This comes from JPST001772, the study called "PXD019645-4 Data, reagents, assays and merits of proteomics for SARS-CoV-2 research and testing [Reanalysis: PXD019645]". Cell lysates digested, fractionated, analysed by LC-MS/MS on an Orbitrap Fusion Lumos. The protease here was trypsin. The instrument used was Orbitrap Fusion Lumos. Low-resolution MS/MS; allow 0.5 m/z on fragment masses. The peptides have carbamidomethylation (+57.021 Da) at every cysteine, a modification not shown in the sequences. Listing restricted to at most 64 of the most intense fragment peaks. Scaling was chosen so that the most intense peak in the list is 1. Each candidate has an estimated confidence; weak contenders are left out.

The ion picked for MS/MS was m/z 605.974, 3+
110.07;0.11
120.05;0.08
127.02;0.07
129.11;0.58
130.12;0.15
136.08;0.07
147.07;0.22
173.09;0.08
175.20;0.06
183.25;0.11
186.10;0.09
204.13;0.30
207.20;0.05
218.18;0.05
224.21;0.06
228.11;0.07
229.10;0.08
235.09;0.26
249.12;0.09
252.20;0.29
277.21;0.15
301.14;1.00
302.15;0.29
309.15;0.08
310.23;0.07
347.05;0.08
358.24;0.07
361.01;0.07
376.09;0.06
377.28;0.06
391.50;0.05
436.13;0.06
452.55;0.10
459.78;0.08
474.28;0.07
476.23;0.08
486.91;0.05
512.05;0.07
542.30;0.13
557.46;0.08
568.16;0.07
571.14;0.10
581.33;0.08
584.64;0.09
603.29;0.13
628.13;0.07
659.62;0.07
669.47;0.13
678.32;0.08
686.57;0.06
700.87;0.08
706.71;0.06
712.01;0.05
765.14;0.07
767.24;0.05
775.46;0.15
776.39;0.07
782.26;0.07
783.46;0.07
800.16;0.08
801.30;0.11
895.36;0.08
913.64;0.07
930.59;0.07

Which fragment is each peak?
y1 +K at 147.07, y2 +G at 204.13, y3 +P at 301.14, y7 at 775.46, y8^2+ +K at 452.55, y11^2+ +TSI at 603.29, b2 +NH at 252.20, b3 +G at 309.15, b5^2+ +MG at 249.12, b8 +DTS at 800.16, y1-H2O at 129.11, y2-H2O at 186.10, b2-NH3 at 235.09, b8-H2O at 782.26, b9-H2O at 895.36, a2 at 224.21, imm. H at 110.07, imm. F at 120.05, y7 isotope at 776.39

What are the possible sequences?
NHGMGDTSIKFEVVPGK (confidence 99%)

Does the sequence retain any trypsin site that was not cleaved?
1 missed: after K10.

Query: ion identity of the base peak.
m/z 301.14 corresponds to y3, i.e. the last 3 residues (PGK), charge 1+.

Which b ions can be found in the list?
b2, b3, b5 and b8.

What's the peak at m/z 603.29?
The ion observed at m/z 603.29 is y11^2+. It represents the last 11 residues (TSIKFEVVPGK), charge 2+.